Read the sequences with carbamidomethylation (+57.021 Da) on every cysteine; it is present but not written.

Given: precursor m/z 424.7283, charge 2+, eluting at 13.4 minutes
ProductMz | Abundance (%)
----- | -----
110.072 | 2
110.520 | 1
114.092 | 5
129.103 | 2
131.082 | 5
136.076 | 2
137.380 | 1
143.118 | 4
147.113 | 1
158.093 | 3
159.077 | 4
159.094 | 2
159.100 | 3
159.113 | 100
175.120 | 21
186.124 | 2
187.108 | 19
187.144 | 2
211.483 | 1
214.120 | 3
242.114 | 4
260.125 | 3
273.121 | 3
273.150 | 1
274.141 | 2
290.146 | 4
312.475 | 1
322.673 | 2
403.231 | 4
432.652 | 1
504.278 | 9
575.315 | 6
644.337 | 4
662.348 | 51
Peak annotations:
* 159.113 = a2
* 662.348 = y6
* 175.120 = y1
* 187.108 = b2
* 504.278 = y4
* 575.315 = y5
* 131.082 = internal SA-CO
* 159.077 = internal SA
* 644.337 = y6-H2O
* 403.231 = y3
* 290.146 = y2
* 242.114 = internal SAT-H2O
* 273.121 = y2-NH3
* 158.093 = y1-NH3
* 260.125 = internal SAT
* 274.141 = b3
* 322.673 = y6-H2O++
Potential peptides:
- SVSATIDR: 0.99
Mods: none; Share of listed intensity explained: 87%; Bond coverage: 6 of 7; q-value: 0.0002; Source protein: Apolipoprotein B-100 (apoba, A0A1S3SQ44); Residues: 4159-4166; Taxon: Salmo salar; Neutral mass: 847.442 Da; Order not shown by the fragments: S1-V2

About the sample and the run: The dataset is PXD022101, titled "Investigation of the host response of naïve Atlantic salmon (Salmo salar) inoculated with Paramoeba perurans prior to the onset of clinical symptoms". The sample material stems from Salmo salar. The sample: material: blood serum. Protease: trypsin. How were the spectra acquired? On Q Exactive, using HCD.